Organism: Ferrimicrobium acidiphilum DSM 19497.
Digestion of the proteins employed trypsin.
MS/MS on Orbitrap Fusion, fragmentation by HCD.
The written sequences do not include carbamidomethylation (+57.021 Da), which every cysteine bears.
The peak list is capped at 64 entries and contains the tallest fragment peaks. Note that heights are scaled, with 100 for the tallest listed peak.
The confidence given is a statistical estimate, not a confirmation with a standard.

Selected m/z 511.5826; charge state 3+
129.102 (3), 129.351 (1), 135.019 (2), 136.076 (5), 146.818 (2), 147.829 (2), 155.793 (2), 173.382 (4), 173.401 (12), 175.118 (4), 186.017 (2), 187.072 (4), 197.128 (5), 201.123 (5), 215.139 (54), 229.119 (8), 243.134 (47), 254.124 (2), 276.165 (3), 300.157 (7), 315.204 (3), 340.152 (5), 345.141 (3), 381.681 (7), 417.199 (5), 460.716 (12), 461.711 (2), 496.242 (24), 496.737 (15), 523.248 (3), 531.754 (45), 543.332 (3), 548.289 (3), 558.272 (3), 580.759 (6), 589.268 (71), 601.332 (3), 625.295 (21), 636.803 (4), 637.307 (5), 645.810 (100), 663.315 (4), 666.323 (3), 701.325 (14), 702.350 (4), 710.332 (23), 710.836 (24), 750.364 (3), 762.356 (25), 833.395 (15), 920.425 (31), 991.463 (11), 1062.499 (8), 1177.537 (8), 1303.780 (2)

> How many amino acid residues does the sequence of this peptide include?
Length: 14 residues.

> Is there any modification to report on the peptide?
Yes. To be listed: deamidation on Q10.

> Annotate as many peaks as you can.
y1 +R 175.118; y2 +T 276.165; y5 +Q(deam)GY 625.295; y6 +H 762.356; y6^2 381.681; y7 +A 833.395; y7^2 417.199; y8 +S 920.425; y8^2 460.716; y9 +A 991.463; y10 +A 1062.499; y10^2 531.754; y11 +D 1177.537; y11^2 589.268; y12^2 +I 645.810; y13^2 +E 710.332; b2 +LE 243.134; y11-NH3^2 580.759; y12-H2O^2 636.803; y13-H2O^2 701.325; a2 215.139; internal DA 187.072; internal ID-CO 201.123; internal ID 229.119; internal IDA 300.157; internal DAAS 345.141; Imm-Y 136.076; y12-H2O^2 13C 637.307; y13^2 13C 710.836

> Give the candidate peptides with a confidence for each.
LEIDAASAHQ(deam)GYTR, probability 95%

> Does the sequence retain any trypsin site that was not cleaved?
Missed cleavages: none.

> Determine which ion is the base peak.
Ion: y12^2. m/z: 645.810. Corresponds to the last 12 residues (IDAASAHQGYTR), charge 2+.

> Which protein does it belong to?
FeS cluster assembly protein SufD (sufD, A0A0D8FYZ7), residues 220 to 233.